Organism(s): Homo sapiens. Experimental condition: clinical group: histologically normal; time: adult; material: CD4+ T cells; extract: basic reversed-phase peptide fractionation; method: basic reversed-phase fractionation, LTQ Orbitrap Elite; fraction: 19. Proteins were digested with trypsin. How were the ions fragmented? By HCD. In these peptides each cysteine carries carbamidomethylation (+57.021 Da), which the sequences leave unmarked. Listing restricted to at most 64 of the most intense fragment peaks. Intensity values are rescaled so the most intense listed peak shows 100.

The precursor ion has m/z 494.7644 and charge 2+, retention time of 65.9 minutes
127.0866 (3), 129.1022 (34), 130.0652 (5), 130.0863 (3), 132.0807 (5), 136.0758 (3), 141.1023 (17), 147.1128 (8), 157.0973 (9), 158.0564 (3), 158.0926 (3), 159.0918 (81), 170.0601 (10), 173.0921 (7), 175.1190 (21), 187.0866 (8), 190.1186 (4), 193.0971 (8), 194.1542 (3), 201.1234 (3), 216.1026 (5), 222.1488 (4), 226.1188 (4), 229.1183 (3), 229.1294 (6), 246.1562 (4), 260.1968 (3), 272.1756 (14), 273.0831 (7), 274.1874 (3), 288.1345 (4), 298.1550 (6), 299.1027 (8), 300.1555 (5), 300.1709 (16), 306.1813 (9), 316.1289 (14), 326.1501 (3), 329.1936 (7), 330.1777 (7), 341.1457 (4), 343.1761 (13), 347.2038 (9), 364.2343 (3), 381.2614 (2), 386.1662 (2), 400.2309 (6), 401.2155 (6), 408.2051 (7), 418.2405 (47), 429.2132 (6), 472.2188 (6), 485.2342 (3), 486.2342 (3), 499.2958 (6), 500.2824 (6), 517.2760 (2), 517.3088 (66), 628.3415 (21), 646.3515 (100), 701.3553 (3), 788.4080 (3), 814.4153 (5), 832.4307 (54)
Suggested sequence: [+43.0058]-LWEVATAR
Assignment confidence: 0.99
Other contenders: none found
Modifications: carbamylation on the N-terminus | Formula: C44H69N13O13 | Calculated mass: 987.5138 Da | Error: +0.5 ppm | Bonds covered: 7 of 7
Peak labels: 646.3515 [y6], 159.0918 [immonium W], 517.3088 [y5], 832.4307 [y7], 418.2405 [y4], 129.1022 [a1], 175.1190 [y1], 628.3415 [y6-H2O], 316.1289 [internal-WE], 343.1761 [b2], 157.0973 [b1], 347.2038 [y3], 330.1777 [y3-NH3], 329.1936 [y3-H2O], 408.2051 [y7-NH3 2+], 173.0921 [internal-AT], 500.2824 [y5-NH3], 401.2155 [y4-NH3], 499.2958 [y5-H2O], 472.2188 [b3], 400.2309 [y4-H2O], 229.1294 [y2-NH3], 300.1555 [internal-EVA], 814.4153 [b7], 246.1562 [y2], 288.1345 [internal-WE-CO], 201.1234 [internal-EV-CO], 158.0926 [y1-NH3], 229.1183 [internal-EV], 486.2342 [internal-WEVA]